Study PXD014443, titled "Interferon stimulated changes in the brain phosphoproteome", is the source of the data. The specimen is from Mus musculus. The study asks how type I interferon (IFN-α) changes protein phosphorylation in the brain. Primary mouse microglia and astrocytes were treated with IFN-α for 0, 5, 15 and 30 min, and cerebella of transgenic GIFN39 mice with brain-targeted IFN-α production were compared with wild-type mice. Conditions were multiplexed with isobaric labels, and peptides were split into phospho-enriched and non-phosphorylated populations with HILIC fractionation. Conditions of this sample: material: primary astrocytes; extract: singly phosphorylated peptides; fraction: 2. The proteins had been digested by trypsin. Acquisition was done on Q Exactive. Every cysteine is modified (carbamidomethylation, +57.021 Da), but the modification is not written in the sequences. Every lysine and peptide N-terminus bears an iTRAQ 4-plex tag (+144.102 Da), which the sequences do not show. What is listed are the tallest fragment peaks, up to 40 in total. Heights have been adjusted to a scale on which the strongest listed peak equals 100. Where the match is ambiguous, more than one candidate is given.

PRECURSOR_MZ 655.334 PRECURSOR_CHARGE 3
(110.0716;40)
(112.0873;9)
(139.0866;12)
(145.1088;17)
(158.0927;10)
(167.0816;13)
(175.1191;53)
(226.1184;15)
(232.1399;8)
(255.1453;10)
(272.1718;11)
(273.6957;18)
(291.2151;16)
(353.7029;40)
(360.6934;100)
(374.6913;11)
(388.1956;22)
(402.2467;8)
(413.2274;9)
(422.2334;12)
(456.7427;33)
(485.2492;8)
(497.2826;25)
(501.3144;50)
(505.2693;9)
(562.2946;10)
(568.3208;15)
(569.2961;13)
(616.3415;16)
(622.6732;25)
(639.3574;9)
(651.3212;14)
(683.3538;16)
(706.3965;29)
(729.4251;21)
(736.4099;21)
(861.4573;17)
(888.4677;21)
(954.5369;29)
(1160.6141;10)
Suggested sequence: SSKDHS(ph)PQLDVNLR
Confidence in the match: very strong
Formula: C74[13C]6H135N24[15N]2O29P | Matched intensity: 57% | Bonds covered: 9 of 13 | Protein's organism: Mus musculus | Residues the ladder does not order: S2-D4, P7-Q8, N12-L13
Interpreted peaks:
(110.0716;40) "imm H"
(112.0873;9) "imm R-NH3"
(139.0866;12) "n/a"
(145.1088;17) "tag ion"
(158.0927;10) "y1-NH3+"
(167.0816;13) "n/a"
(175.1191;53) "y1+"
(226.1184;15) "internal PQ"
(232.1399;8) "b1+"
(255.1453;10) "n/a"
(272.1718;11) "n/a"
(273.6957;18) "n/a"
(291.2151;16) "n/a"
(353.7029;40) "b4++"
(360.6934;100) "n/a"
(374.6913;11) "n/a"
(388.1956;22) "n/a"
(402.2467;8) "y3+"
(413.2274;9) "b5-H2O++"
(422.2334;12) "b5++"
(456.7427;33) "b6-H3PO4++"
(485.2492;8) "n/a"
(497.2826;25) "n/a"
(501.3144;50) "y4+"
(505.2693;9) "b7-H3PO4++"
(562.2946;10) "n/a"
(568.3208;15) "n/a"
(569.2961;13) "b8-H3PO4++"
(616.3415;16) "y5+"
(622.6732;25) "precursor-H3PO4+++"
(639.3574;9) "n/a"
(651.3212;14) "n/a"
(683.3538;16) "b10-H3PO4++"
(706.3965;29) "b4+"
(729.4251;21) "y6+"
(736.4099;21) "n/a"
(861.4573;17) "n/a"
(888.4677;21) "n/a"
(954.5369;29) "y8+"
(1160.6141;10) "y10-H3PO4+"